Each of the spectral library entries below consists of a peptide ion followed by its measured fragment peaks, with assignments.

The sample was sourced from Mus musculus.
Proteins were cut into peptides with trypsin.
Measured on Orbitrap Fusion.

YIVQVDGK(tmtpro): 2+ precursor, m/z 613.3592
	117.103/9
	118.331/1
	136.076/41 = Imm-Y
	142.793/1
	155.976/1
	161.706/1
	171.889/1
	176.289/1
	180.661/1
	181.544/16
	182.129/6
	182.354/1
	183.113/12
	185.166/3 = internal IV-CO
	185.210/2
	188.728/1
	194.082/3
	198.485/2
	200.140/12 = internal VQ-CO
	204.139/2
	210.125/2
	211.108/13
	213.160/3 = internal IV
	216.696/2
	228.135/45 = internal VQ
	230.171/8
	232.177/4
	233.181/5
	249.161/100 = a2
	252.636/2
	263.140/2
	277.156/62 = b2
	279.202/2
	294.671/2
	305.215/9 = cleaved tag
	316.718/2
	325.152/4
	326.136/3
	327.204/3 = internal VQV
	341.219/4 = internal IVQ
	349.598/2
	358.212/2 = b3-H2O
	370.937/2
	376.225/9 = b3
	388.290/5
	391.198/3
	393.251/4
	416.747/8 = y5-H2O++
	451.321/11 = y1
	504.285/2 = b4
	508.343/53 = y2
	605.359/4 = y3-H2O
	623.370/60 = y3
	704.433/2 = y4-H2O
	706.727/2
	721.426/2
	722.438/40 = y4
	833.471/13 = y5-NH3
	850.496/8 = y5
	863.408/2
	949.565/5 = y6
	1118.692/2
ID confidence: near certain

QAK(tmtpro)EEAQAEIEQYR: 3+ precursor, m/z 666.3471
	154.098/15
	155.082/54
	158.093/18 = y1-NH3
	172.108/31 = a2
	175.119/49 = y1
	181.545/18
	182.093/24 = b2-H2O
	183.077/35 = b2-NH3
	194.648/23
	200.104/44 = b2
	201.087/16 = internal EA
	240.099/16 = internal EQ-H2O
	241.083/31 = internal EE-H2O
	243.135/10 = internal EI
	258.109/10 = internal EQ
	259.093/19 = internal EE
	277.744/9
	281.681/21
	305.216/83 = cleaved tag
	307.703/16 = b3-H2O++
	308.195/17 = b3-NH3++
	311.136/9 = internal EAQ-H2O
	312.120/16
	316.707/12 = b3++
	321.157/24 = y2-NH3
	329.147/20 = internal EAQ
	338.184/15 = y2
	358.226/10
	371.194/12 = internal IEQ
	372.223/29 = b4-H2O++
	388.289/91
	422.748/21
	436.745/23 = b5-H2O++
	449.216/13 = y3-NH3
	461.307/19
	466.243/30 = y3
	504.349/15 = internal AK(tmtpro)
	536.295/12 = b7-H2O++
	562.354/15 = internal K(tmtpro)E
	587.387/24
	595.286/42 = y4
	615.381/75 = b3-NH3
	708.371/73 = y5
	716.430/20
	744.424/61 = b4-NH3
	761.449/10 = b4
	762.434/11 = internal AK(tmtpro)EE
	787.366/10
	819.401/19 = y6-H2O
	837.413/65 = y6
	873.467/29 = b5-NH3
	908.451/100 = y7
	934.875/9
	944.504/10 = b6-NH3
	1019.488/31 = y8-NH3
	1036.510/59 = y8
	1107.547/64 = y9
	1219.575/10
	1236.588/17 = y10
	1248.090/9
	1302.470/10
	1365.630/20 = y11
	1707.166/10
	1980.324/13
ID confidence: near certain

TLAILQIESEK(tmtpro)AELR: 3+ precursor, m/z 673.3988
	143.118/3
	157.134/13 = internal LA-CO
	175.119/9 = y1
	181.544/14
	185.129/10 = internal LA
	187.145/100 = a2
	197.129/3 = b2-H2O
	199.181/4 = internal IL-CO
	214.156/5 = internal LQ-CO
	215.140/64 = b2
	225.124/3
	227.176/2 = internal IL
	230.171/3
	242.151/12 = internal LQ
	268.166/3 = b3-H2O
	286.177/50 = b3
	288.204/18 = y2
	298.214/2 = internal LAI
	305.215/3 = cleaved tag
	310.213/3
	355.234/3 = internal ILQ
	371.266/4 = a4
	381.251/3 = b4-H2O
	399.261/4 = b4
	488.286/3 = y4
	568.835/8 = y7++
	633.357/9 = y8++
	689.900/16 = y9++
	744.924/5 = y10-H2O++
	745.419/7 = y10-NH3++
	753.928/11 = y10++
	810.471/18 = y11++
	858.507/3 = y12-NH3++
	867.012/3 = y12++
	902.532/6 = y13++
	920.586/4 = y5
	1091.596/3
	1136.661/5 = y7
	1219.652/4
	1223.676/4
	1265.707/10 = y8
	1328.686/3
	1329.694/3
	1333.705/3
	1334.706/4
	1346.713/4
	1349.721/2
	1350.730/3
	1351.733/4
	1352.727/4
	1378.790/8 = y9
	1390.769/3
	1459.796/7
	1462.808/5
	1463.812/7
	1465.814/7
	1571.885/3
	1573.893/5
	1575.889/3
	1577.897/4
	1643.917/5
	1645.926/4
	1647.938/4
	1649.933/5
ID confidence: near certain

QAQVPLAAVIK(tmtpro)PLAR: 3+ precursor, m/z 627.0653
	154.098/26
	155.082/30
	165.066/5
	172.109/25 = a2
	175.120/14 = y1
	181.536/11
	182.093/41 = b2-H2O
	182.129/9
	183.077/25 = b2-NH3
	183.113/19
	183.150/50 = internal PL-CO
	200.104/42 = b2
	200.140/18 = internal QV-CO
	211.145/40 = internal PL
	228.135/5 = internal QV
	229.131/5 = y2-NH3
	256.167/6 = internal LAA
	282.157/9
	282.182/40 = internal PLA
	283.141/10
	293.125/5
	294.110/4
	305.216/10 = cleaved tag
	310.152/68 = b3-H2O
	311.136/100 = b3-NH3
	325.225/7
	328.163/73 = b3
	353.220/33 = internal PLAA
	381.226/8
	381.252/5 = internal VPLA
	388.290/10
	409.221/17 = b4-H2O
	410.205/4 = b4-NH3
	424.294/6
	439.268/10 = y4-NH3
	452.288/17 = internal PLAAV
	456.295/42 = y4
	461.307/9
	501.346/5 = y6++
	546.395/6 = internal IK(tmtpro)
	550.880/6 = y7++
	586.399/15 = y8++
	621.917/41 = y9++
	678.460/19 = y10++
	726.986/65 = y11++
	787.538/7
	871.575/4 = y5-NH3
	888.598/21 = y5
	997.677/7
	1001.683/34 = y6
	1081.690/5
	1083.692/9
	1085.698/6
	1100.751/20 = y7
	1171.788/26 = y8
	1196.772/4
	1242.825/37 = y9
	1276.801/4
	1291.825/20
	1292.829/36
	1295.837/27
	1298.846/25
	1355.912/15 = y10
	1452.965/11 = y11
ID confidence: near certain

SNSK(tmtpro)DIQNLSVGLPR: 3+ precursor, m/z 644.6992
	110.071/100
	110.372/8
	111.976/7
	112.857/7
	113.901/7
	123.827/7
	148.556/9
	149.034/9
	159.295/10
	175.119/33 = y1
	180.366/10
	181.109/9
	185.056/10 = b2-NH3
	201.124/25 = internal LS
	202.083/20 = b2
	223.155/13
	223.720/12
	251.151/15
	255.146/45 = y2-NH3
	271.105/19 = b3-H2O
	272.173/29 = y2
	284.108/10
	305.215/25 = cleaved tag
	310.152/23
	325.612/11
	338.147/45
	388.289/54
	442.278/39 = y4
	457.297/11
	505.198/12
	521.946/12
	541.346/21 = y5
	598.585/12
	604.050/11
	628.379/80 = y6
	635.370/34 = internal SK(tmtpro)D
	674.915/12
	694.393/11
	721.419/12 = b4
	741.464/25 = y7
	771.434/28
	819.423/14 = b5-NH3
	836.445/34 = b5
	855.507/69 = y8
	884.521/28
	885.523/29
	886.525/36
	966.541/30 = y9-NH3
	983.567/75 = y9
	1038.243/11
	1154.008/12
	1211.674/14 = y11
	1309.969/13
ID confidence: near certain